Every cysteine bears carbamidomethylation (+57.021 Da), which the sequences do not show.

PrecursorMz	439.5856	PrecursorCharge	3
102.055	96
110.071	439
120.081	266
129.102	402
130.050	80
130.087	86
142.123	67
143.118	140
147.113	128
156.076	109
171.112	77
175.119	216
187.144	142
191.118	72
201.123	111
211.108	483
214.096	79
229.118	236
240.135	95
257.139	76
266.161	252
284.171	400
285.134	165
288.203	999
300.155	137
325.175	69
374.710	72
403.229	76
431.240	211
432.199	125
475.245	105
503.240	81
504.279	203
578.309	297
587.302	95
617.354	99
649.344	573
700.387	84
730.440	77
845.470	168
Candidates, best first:
  LTEKDLLTDIR, 99%
Molecular formula: C57H101N15O20
Calculated monoisotopic mass: 1315.7347 Da
Explained intensity: 28%
Backbone bonds with an ion: 7 of 10
Source protein: ATP synthase alpha subunit C-terminal domain-containing protein (DPMN_112918, A0A9D4KHR7)
Location: 39-49
Observed mass: 1315.735 Da
Residues whose order the peaks leave open: L1-K4
Interpreted peaks:
102.055	96 [Imm-E]
110.071	439 [n/a]
120.081	266 [n/a]
129.102	402 [n/a]
130.050	80 [n/a]
130.087	86 [n/a]
142.123	67 [n/a]
143.118	140 [n/a]
147.113	128 [n/a]
156.076	109 [n/a]
171.112	77 [n/a]
175.119	216 [y1]
187.144	142 [a2]
191.118	72 [n/a]
201.123	111 [n/a]
211.108	483 [n/a]
214.096	79 [n/a]
229.118	236 [n/a]
240.135	95 [n/a]
257.139	76 [n/a]
266.161	252 [n/a]
284.171	400 [n/a]
285.134	165 [n/a]
288.203	999 [y2]
300.155	137 [n/a]
325.175	69 [n/a]
374.710	72 [n/a]
403.229	76 [y3]
431.240	211 [n/a]
432.199	125 [n/a]
475.245	105 [n/a]
503.240	81 [n/a]
504.279	203 [y4]
578.309	297 [n/a]
587.302	95 [b5]
617.354	99 [n/a]
649.344	573 [n/a]
700.387	84 [b6]
730.440	77 [y6]
845.470	168 [y7]

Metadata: The sample was prepared from Dreissena polymorpha. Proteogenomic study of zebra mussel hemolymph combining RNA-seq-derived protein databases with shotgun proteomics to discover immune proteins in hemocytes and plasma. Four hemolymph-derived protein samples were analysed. Proteins were digested with trypsin. MS/MS acquired on Q Exactive.